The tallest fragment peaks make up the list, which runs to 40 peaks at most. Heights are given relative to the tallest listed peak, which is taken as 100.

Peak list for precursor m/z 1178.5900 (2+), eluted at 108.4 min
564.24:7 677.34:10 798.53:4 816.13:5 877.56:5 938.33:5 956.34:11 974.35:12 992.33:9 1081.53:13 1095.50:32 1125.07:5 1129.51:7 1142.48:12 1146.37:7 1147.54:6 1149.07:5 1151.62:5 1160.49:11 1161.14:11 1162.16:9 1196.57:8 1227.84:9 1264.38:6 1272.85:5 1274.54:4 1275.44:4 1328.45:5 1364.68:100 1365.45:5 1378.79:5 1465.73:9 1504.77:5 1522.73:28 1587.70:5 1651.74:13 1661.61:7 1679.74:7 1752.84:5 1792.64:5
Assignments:
y3: 564.24
y4: 677.34
b9-H2O: 816.13
y6: 877.56
b11-H2O: 974.35
b11: 992.33
y8: 1081.53
b13-H2O: 1142.48
b13: 1160.49
y9: 1196.57
b14: 1275.44
y11: 1364.68
y12: 1465.73
y13-H2O: 1504.77
y13: 1522.73
y14: 1651.74
b18-H2O: 1661.61
b18: 1679.74
y15: 1752.84
b19: 1792.64
Assignment: AASADSTTEGTPADGFTVLSTK(tmt) - 90%
PTMs: a TMT 6/10/11-plex tag on K22; Chemical formula: C97[13C]4H163N24[15N]O39; Monoisotopic mass: 2355.1645 Da; Precursor mass error: +0.4 ppm

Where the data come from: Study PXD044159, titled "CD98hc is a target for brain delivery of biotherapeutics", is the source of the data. Taxon: Homo sapiens. Proteins were cut into peptides with trypsin. Run on Orbitrap Fusion, fragmented with CID. The fragment scans are low resolution (about ±0.5 m/z).